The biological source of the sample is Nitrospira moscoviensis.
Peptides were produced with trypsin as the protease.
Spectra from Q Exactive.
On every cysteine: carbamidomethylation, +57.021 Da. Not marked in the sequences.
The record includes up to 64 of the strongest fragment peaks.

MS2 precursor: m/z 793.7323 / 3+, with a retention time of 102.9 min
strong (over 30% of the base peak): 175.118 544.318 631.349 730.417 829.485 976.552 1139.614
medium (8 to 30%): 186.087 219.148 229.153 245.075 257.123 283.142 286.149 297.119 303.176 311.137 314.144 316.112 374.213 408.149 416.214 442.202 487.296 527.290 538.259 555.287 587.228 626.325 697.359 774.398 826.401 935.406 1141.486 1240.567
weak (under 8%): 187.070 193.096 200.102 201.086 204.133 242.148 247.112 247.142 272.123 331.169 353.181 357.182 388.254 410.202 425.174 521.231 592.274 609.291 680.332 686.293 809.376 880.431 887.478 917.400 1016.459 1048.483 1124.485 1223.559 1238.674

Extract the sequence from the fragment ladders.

The precursor has m/z 793.7323 and charge 3+, which gives a neutral mass of 2378.175 Da.

Starting from water plus a proton (19.018), the y series reads from the C-terminus:
y1 175.118: +156.100 = R
y2 303.176: +128.058 = Q
y3 374.213: +71.037 = A
y4 487.296: +113.083 = L/I
y5 544.318: +57.022 = G
y6 631.349: +87.031 = S
y7 730.417: +99.068 = V
y8 829.485: +99.068 = V
y9 976.552: +147.067 = F
y10 1139.614: +163.062 = Y
y11 1238.674: +99.060 = V
From the final y ion to the whole peptide (MH+): 1140.51 = a gap, left open

In the b series, reading runs from the N-terminus and begins at a proton (1.007):
b2 186.087: +185.080 = perhaps A + N, or G + Q (order unknown)
b3 314.144: +128.057 = Q
b4 442.202: +128.058 = Q
b5 555.287: +113.085 = L/I
b6 626.325: +71.038 = A
b7 697.359: +71.034 = A
b8 826.401: +129.042 = E
b 1240.567: +414.166 = a gap, left open

The complement of y 1238.674 lies 315.11 from b 826.401: perhaps E + W (order unknown)

Putting the steps together: <gap 185.080>QQLAAE<gap 315.11>VYFVVSGLAQR. This is not a full sequence. Read L as L or I.

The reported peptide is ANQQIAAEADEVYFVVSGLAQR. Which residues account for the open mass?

185.080 Da is AN, whose residues add up to 185.080.
315.11 Da is ADE, whose residues add up to 315.107.
The peptide's calculated mass is 2378.187 Da.

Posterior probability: 99%
Peak annotations: y1 at 175.118, b2 at 186.087, internal-AD at 187.070, internal-AQ at 200.102, internal-AE at 201.086, internal-FV-CO at 219.148, internal-QI at 242.148, internal-DE at 245.075, internal-FV at 247.142, internal-QQ at 257.123, internal-AAE at 272.123, internal-YF-CO at 283.142, a3 at 286.149, b3-NH3 at 297.119, y2 at 303.176, internal-YF at 311.137, b3 at 314.144, internal-EAD at 316.112, y3 at 374.213, internal-VYF at 410.202, b4-NH3 at 425.174, b4 at 442.202, y4 at 487.296, y5-NH3 at 527.290, b5-NH3 at 538.259, y5 at 544.318, b5 at 555.287, b6-NH3 at 609.291, b6 at 626.325, y6 at 631.349, b7-NH3 at 680.332, b7 at 697.359, y7 at 730.417, b8-NH3 at 809.376, b8 at 826.401, y8 at 829.485, y9 at 976.552, b11-NH3 at 1124.485, y10 at 1139.614, y11 at 1238.674, b12 at 1240.567